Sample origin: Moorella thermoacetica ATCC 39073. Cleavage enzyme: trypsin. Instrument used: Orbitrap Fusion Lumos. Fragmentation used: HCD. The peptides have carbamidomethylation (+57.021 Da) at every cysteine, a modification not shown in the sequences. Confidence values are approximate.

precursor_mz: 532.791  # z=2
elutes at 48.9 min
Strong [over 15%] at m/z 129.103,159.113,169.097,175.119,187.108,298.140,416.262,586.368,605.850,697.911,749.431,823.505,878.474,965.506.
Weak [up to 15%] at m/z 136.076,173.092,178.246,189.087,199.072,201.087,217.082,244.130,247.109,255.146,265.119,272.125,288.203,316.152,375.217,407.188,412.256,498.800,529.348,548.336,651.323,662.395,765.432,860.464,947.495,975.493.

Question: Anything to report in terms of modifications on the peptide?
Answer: No modifications to list.

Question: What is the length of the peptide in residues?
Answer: Peptide length = 9 residues.

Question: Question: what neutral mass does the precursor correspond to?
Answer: 1063.567 Da, found by subtracting 1.00728 from the m/z and multiplying the difference by 2.

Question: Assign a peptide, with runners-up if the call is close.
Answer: VSEYGLQLR
Chance of being right: 0.99

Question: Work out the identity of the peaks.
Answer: 136.076: Y immonium, 159.113: a2, 169.097: b2-H2O, 175.119: y1, 187.108: b2, 189.087: SE-CO internal, 199.072: SE-H2O internal, 217.082: SE internal, 288.203: y2, 298.140: b3-H2O, 316.152: b3, 375.217: y6²⁺, 412.256: GLQL internal, 416.262: y3, 529.348: y4, 586.368: y5, 749.431: y6, 860.464: y7-H2O, 878.474: y7, 947.495: y8-H2O, 965.506: y8

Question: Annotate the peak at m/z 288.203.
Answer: The ion y2 accounts for m/z 288.203: the last 2 residues (LR), charge 1+.

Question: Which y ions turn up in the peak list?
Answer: y1, y2, y3, y4, y5, y6, y7 and y8.